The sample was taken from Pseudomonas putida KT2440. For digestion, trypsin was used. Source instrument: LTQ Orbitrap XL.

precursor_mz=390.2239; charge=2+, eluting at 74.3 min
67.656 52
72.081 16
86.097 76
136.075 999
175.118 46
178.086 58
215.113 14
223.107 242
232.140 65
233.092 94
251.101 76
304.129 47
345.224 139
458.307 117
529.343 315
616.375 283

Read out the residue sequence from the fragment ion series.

For precursor m/z 390.2239 and charge 2+: neutral mass 778.433 Da.

Reading from the C-terminal end, the y series starts at water plus a proton (19.018):
y1 175.118: +156.100 = R
y2 232.140: +57.022 = G
y3 345.224: +113.084 = L/I
y4 458.307: +113.083 = L/I
y5 529.343: +71.036 = A
y6 616.375: +87.032 = S
Interval from the last y ion to the full peptide (MH+): 163.07 = Y

The peptide YSALIGR is the match, with a theoretical mass of 778.434 Da. Note that the steps do not separate L from I.

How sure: near certain
Peak assignments:
m/z 136.075: imm. Y
m/z 529.343: y5
m/z 616.375: y6
m/z 223.107: a2
m/z 345.224: y3
m/z 458.307: y4
m/z 233.092: b2-H2O
m/z 86.097: imm. L/I
m/z 251.101: b2
m/z 232.140: y2
m/z 304.129: b3-H2O
m/z 175.118: y1
m/z 215.113: y2-NH3